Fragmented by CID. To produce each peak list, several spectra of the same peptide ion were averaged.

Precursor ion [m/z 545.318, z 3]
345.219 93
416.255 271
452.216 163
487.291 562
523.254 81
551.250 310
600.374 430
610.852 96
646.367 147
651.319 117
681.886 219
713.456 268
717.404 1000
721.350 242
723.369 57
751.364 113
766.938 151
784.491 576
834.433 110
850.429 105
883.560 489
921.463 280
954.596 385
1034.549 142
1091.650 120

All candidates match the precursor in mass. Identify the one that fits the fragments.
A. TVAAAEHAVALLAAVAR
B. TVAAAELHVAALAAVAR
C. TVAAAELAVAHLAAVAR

Selected: A, TVAAAEHAVALLAAVAR.

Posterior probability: 0.99
Marked peaks:
m/z 345.219: y3
m/z 416.255: y4
m/z 487.291: y5
m/z 600.374: y6
m/z 610.852: y12++
m/z 646.367: y13++
m/z 681.886: y14++
m/z 713.456: y7
m/z 717.404: y15++
m/z 723.369: a8
m/z 751.364: b8
m/z 766.938: y16++
m/z 784.491: y8
m/z 850.429: b9
m/z 883.560: y9
m/z 921.463: b10
m/z 954.596: y10
m/z 1034.549: b11
m/z 1091.650: y11